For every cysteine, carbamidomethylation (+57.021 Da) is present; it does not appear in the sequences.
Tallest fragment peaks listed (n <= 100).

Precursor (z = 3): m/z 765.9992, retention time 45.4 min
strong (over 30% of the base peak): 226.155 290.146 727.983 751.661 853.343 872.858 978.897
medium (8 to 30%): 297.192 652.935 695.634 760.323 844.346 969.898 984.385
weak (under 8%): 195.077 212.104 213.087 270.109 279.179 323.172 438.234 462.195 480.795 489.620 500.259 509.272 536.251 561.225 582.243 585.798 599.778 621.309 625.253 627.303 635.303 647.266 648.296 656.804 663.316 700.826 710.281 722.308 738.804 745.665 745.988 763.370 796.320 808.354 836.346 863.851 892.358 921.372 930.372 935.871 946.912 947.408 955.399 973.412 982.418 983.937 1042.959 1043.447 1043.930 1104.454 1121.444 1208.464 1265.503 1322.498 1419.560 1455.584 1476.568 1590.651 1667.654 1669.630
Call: [+43.0058]-APKPDGPGGGPGGSHMGGNYGDDR, probability 99%
Modifications: carbamylation on the N-terminus; Elemental formula: C93H138N32O35S; Bond coverage: 20 of 23; Source protein: RNA-binding protein FUS (FUS, P35637); Protein's organism: Homo sapiens; Neutral mass: 2294.976 Da; Order not shown by the fragments: G18-N19, G21-D22, D23-R24
Peak identities:
290.146  y2
462.195  y4
625.253  y5
796.320  y7
853.343  y8
984.385  y9
1121.444  y10
561.225  y10++
1208.464  y11
1265.503  y12
1322.498  y13
1419.560  y14
710.281  y14++
1476.568  y15
738.804  y15++
1590.651  y17
844.346  y18++
872.858  y19++
930.372  y20++
978.897  y21++
652.935  y21+++
1042.959  y22++
695.634  y22+++
727.983  y23+++
212.104  b2
763.370  b8
656.804  b15++
863.851  y19-H2O++
921.372  y20-H2O++
969.898  y21-H2O++
323.172  b3-NH3
536.251  b13-NH3++
648.296  b15-NH3++
760.323  parent-NH3+++
213.087  PD internal
226.155  PK internal
270.109  PDG internal
438.234  PKPD internal

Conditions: The sample originates from Homo sapiens. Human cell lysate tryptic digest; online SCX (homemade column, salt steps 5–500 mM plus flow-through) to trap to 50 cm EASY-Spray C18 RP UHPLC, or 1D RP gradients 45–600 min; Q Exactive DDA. Sample conditions: run type: fraction series; material: cell lysate tryptic digest; method: 2D SCX-RP UHPLC-MS/MS, long gradients; fraction: SCX 50 mM salt step. The proteins were cleaved with trypsin. Fragmentation technique: HCD.